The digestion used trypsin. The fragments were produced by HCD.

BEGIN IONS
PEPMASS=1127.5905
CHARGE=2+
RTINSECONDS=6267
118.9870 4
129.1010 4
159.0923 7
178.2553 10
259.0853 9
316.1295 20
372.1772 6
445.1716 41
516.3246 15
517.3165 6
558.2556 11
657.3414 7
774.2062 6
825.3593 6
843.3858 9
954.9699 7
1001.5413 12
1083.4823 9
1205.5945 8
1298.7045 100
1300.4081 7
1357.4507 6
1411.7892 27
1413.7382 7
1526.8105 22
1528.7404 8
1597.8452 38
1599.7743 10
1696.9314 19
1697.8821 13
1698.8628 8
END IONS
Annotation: 1298.7045 -> y11 | 445.1716 -> b3 | 1597.8452 -> y14 | 1411.7892 -> y12 | 1526.8105 -> y13 | 316.1295 -> b2 | 1696.9314 -> y15 | 516.3246 -> y4 | 1001.5413 -> y8 | 558.2556 -> b4 | 843.3858 -> b7 | 159.0923 -> immonium W | 372.1772 -> EEI internal
Peptide call: WEEIVADLPSLLQEDNKVR
Conf.: very high
Alternative assignments: none
PTMs: none
Elemental formula: C100H160N26O33
Theoretical neutral mass: 2253.1641 Da
Error: +1.0 ppm
Matched intensity: 71%
Backbone bonds with an ion: 9 of 18
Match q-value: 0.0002